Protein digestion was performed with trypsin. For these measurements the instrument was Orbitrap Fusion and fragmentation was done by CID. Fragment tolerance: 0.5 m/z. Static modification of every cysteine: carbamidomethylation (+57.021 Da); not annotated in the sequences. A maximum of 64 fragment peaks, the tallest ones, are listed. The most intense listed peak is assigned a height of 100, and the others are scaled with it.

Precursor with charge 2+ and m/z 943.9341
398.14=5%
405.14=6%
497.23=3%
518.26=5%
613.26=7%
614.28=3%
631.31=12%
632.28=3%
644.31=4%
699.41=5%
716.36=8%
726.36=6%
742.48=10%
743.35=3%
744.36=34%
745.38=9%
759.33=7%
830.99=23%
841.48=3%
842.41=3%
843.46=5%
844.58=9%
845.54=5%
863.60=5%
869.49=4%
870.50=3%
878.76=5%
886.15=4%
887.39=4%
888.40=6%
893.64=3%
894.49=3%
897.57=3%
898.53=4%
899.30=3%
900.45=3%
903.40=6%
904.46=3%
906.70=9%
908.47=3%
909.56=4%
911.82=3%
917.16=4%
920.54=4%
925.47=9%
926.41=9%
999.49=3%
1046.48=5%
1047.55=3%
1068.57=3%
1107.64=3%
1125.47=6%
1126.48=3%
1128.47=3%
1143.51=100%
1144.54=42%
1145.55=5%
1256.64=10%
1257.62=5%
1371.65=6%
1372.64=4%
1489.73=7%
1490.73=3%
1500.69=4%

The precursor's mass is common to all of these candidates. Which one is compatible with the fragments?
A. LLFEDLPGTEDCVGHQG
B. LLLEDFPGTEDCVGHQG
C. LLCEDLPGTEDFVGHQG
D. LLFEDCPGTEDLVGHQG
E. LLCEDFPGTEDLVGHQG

LLCEDLPGTEDFVGHQG, candidate C. b and y ions matched: 7 for A, 7 for B, 21 for C, 7 for D and 11 for E.

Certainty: 99%
Identified fragments: y(11) (1143.51) | y(11) isotope (1144.54) | b(6) (744.36) | y(15)(2+) (830.99) | b(5) (631.31) | y(12) (1256.64) | b(16)(2+) (906.70) | b(6) isotope (745.38) | a(6) (716.36) | b(13) (1489.73) | b(5)-H2O (613.26) | y(7) (759.33) | b(6)-H2O (726.36) | y(8) (888.40) | y(13) (1371.65) | y(11)-H2O (1125.47) | y(4) (398.14) | y(10) (1046.48) | y(12) isotope (1257.62) | y(16)(2+) (887.39) | y(6) (644.31) | b(8) (898.53) | y(14) (1500.69) | b(13) isotope (1490.73) | b(7) (841.48) | y(10) isotope (1047.55) | b(5) isotope (632.28) | b(9) (999.49) | b(10) (1128.47) | y(5) (497.23)